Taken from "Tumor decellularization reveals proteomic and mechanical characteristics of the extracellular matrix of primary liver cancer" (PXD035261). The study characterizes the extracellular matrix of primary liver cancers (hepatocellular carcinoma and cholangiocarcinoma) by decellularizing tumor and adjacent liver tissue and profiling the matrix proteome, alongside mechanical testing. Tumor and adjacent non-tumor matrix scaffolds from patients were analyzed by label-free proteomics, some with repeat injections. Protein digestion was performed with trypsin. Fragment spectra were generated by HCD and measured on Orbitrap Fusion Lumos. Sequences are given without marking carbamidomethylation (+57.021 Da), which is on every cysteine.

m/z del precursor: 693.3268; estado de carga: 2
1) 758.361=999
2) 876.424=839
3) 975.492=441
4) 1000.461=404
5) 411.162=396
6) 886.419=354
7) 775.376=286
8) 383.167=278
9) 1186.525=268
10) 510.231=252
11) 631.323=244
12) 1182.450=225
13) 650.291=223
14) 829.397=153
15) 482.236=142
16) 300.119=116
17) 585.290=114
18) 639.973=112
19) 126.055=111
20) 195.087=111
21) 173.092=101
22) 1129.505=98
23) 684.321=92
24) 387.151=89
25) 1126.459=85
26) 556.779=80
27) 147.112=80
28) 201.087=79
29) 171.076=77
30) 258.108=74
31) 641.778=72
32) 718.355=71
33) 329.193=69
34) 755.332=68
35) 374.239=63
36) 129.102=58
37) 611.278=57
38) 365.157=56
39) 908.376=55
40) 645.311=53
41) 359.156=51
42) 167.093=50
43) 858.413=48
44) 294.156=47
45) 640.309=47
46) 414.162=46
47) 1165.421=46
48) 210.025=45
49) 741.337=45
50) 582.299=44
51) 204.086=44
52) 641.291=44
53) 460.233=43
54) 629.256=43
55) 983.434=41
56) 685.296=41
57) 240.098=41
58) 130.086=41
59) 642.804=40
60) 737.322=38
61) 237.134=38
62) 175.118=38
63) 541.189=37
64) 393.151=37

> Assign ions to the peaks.
129.102 = y1-H2O, 130.086 = y1-NH3, 147.112 = y1, 167.093 = int GH-CO, 195.087 = int GH, 237.134 = int HV, 294.156 = int GHV, 374.239 = y4, 383.167 = a4, 393.151 = b4-H2O, 411.162 = b4, 482.236 = a5, 510.231 = b5, 556.779 = y11²⁺, 585.290 = y12²⁺, 611.278 = b6, 631.323 = y6, 642.804 = y13²⁺, 650.291 = b7-H2O, 684.321 = p-H2O²⁺, 718.355 = y7, 737.322 = b8-H2O, 755.332 = b8, 775.376 = y8, 858.413 = y9-H2O, 876.424 = y9, 975.492 = y10, 1126.459 = b12

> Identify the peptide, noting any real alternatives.
#1 TDGHVTGSPCGGIK (confidence 0.99)

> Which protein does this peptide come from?
Collagen alpha-2(VI) chain (COL6A2, P12110), residues 161 to 174.

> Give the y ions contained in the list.
y1, y4, y6, y7, y8, y9, y10, y11, y12 and y13.

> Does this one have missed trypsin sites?
None.